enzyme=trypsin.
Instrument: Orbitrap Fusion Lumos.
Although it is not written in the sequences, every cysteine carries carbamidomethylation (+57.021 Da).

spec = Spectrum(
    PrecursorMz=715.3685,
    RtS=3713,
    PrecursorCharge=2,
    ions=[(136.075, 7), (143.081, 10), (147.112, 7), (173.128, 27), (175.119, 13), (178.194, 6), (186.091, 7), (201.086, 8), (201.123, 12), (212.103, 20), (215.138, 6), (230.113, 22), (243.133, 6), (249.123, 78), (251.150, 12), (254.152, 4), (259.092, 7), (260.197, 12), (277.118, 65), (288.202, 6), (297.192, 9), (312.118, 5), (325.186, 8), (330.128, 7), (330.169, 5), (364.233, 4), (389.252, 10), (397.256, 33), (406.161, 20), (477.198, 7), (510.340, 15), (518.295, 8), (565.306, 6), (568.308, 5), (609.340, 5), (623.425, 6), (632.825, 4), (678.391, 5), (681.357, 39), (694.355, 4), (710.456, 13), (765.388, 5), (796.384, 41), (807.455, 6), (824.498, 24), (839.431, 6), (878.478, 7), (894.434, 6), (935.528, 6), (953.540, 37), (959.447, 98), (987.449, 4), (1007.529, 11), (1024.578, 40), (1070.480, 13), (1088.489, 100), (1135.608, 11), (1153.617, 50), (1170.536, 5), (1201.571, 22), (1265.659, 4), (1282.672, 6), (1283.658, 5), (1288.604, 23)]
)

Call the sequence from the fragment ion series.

Given a precursor m/z of 715.3685 and a charge of 2+, the neutral mass equals 1428.722 Da.

In the y series, reading runs from the C-terminus and begins at water plus a proton (19.018):
y1 147.112: +128.094 = K
y2 260.197: +113.085 = L/I
y3 397.256: +137.059 = H
y4 510.340: +113.084 = L/I
y5 623.425: +113.085 = L/I
y6 710.456: +87.031 = S
y7 824.498: +114.042 = N
y8 953.540: +129.042 = E
y9 1024.578: +71.038 = A
y10 1153.617: +129.039 = E
y11 1282.672: +129.055 = E
Mass difference, last y ion to MH+: 147.06 = F

In the b series, reading runs from the N-terminus and begins at a proton (1.007):
b2 277.118: +276.111 = tentatively E + F, order unknown
b3 406.161: +129.043 = E
b4 477.198: +71.037 = A
b? 1170.536: +693.338 = a gap, not read here
What is left from the last b ion to MH+ less water: 241.18 = tentatively K + L/I, order unknown

The matching sequence is FEEAENSLLHLK, which has a calculated mass of 1428.725 Da. The masses do not tell L from I, so that choice is not read from the ladders.

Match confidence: 99%
Fragment annotation:
249.123 → a2
277.118 → b2
1153.617 → y10
1024.578 → y9
953.540 → y8
397.256 → y3
173.128 → int(SL-28)
824.498 → y7
406.161 → b3
510.340 → y4
710.456 → y6
260.197 → y2
201.123 → int(SL)
251.150 → int(LH)
1135.608 → y10-18
201.086 → int(EA)
330.128 → int(EEA)
259.092 → int(EE)
147.112 → y1
477.198 → b4
623.425 → y5
1282.672 → y11
935.528 → y8-18
312.118 → int(EEA-18)
1170.536 → b10
568.308 → y10-18(2+)
632.825 → y11-18(2+)
364.233 → int(LLH)
Likely interfering peptide: AASLEYDYETIR (2+, m/z 715.84): b2 143.081, y1 175.119, b3 230.113, y2 288.202, y3 389.252, y4 518.295, y5 681.357, y6 796.384, y7 959.447, y8 1088.489, y9 1201.571, y10 1288.604